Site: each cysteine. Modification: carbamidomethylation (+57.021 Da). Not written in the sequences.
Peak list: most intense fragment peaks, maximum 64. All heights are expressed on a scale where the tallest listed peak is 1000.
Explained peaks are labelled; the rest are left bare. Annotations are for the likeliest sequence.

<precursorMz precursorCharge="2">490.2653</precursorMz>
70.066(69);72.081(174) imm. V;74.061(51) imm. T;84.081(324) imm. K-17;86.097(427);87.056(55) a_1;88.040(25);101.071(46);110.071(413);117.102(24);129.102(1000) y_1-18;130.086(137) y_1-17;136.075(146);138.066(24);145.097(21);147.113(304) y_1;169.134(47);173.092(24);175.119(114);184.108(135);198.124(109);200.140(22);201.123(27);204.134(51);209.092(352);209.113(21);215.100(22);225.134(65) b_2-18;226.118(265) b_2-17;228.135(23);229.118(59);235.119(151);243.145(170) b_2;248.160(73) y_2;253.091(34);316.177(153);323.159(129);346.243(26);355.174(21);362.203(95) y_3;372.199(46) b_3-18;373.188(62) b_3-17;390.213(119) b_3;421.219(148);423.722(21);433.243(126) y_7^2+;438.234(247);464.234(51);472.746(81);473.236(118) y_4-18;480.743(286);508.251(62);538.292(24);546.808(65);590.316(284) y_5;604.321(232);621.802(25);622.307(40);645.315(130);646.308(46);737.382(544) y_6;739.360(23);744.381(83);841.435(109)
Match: NKFVENTK 99%
Modified residues: none
Intensity explained: 48%
Source protein: N-acyl-aliphatic-L-amino acid amidohydrolase (A0A7M7R4K2)
Protein positions: 309-316
Residues the ladder does not order: V4-E5

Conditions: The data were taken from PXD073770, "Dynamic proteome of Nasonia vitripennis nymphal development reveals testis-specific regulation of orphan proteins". Sample from Nasonia vitripennis. The digesting enzyme was trypsin. Data were collected on Q Exactive HF.